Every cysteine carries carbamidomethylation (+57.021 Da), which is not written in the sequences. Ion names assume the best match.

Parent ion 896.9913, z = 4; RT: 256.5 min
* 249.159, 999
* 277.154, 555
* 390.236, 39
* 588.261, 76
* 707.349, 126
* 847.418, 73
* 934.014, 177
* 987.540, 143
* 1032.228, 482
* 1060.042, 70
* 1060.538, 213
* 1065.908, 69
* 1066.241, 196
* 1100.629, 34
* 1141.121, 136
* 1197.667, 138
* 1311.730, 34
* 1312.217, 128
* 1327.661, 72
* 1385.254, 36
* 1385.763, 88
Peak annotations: y9 = 987.540, y10 = 1100.629, y18^2 = 934.014, y22^2 = 1141.121, y23^2 = 1197.667, y25^2 = 1311.730, y26^2 = 1385.254, y29^3 = 1032.228, y30^3 = 1065.908, b2 = 277.154, b3 = 390.236, b9-H2O = 1060.538, a2 = 249.159, internal PDIFD = 588.261, y30^3 M+1 = 1066.241, y26^2 M+1 = 1385.763
Peptide call: YILTPDIFDIIANTKPGKGGEIQITDALLQQAK
Probability: 90%
Modified residues: none
Formula: C163H266N40O50
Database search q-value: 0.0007
From protein: UTP--glucose-1-phosphate uridylyltransferase (galU, Q88GA4)
Position in protein: 207-239
Species: Pseudomonas putida
Neutral mass: 3583.936 Da
Residues the ladder does not order: Y1-I2, P5-I7, D9-I10, A12-K15, P16-Q23, T25-K33

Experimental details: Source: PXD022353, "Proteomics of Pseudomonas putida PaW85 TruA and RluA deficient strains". Species: Pseudomonas putida KT2440. Sample details: strain: PaW85 (KT2440 isogenic); material: whole cells; genotype: truA deletion; medium: M9 glucose + casamino acids; time: mid-log phase. Cleaved with trypsin. The mass spectrometer used for acquisition was LTQ Orbitrap XL.